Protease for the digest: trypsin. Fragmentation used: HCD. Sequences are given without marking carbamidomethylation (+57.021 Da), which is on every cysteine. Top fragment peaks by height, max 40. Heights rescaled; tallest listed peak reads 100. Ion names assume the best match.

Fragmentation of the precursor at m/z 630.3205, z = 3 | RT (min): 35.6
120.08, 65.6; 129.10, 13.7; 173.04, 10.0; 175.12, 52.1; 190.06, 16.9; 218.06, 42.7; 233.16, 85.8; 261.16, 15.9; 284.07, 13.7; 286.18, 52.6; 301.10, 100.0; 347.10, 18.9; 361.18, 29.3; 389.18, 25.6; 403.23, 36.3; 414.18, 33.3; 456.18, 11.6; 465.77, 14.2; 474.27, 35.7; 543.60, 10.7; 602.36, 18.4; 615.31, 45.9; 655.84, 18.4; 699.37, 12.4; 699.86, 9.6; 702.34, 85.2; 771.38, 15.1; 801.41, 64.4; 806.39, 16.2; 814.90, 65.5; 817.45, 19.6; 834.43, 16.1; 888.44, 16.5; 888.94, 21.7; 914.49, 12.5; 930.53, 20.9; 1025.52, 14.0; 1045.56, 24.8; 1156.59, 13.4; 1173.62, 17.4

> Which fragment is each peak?
y1 (175.12) | y3 (361.18) | y4 (474.27) | y5 (602.36) | y7 (817.45) | y8 (930.53) | y8 2+ (465.77) | y9 (1045.56) | y10 (1173.62) | y11 2+ (655.84) | y14 2+ (771.38) | y15 2+ (814.90) | y15 3+ (543.60) | y16 2+ (888.44) | b2 (261.16) | y10-NH3 (1156.59) | y15-NH3 2+ (806.39) | a2 (233.16) | imm(F) (120.08) | y16 2+ isotope (888.94)

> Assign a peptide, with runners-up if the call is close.
IFSGSSHQDLSQKIADR (prob. 99%)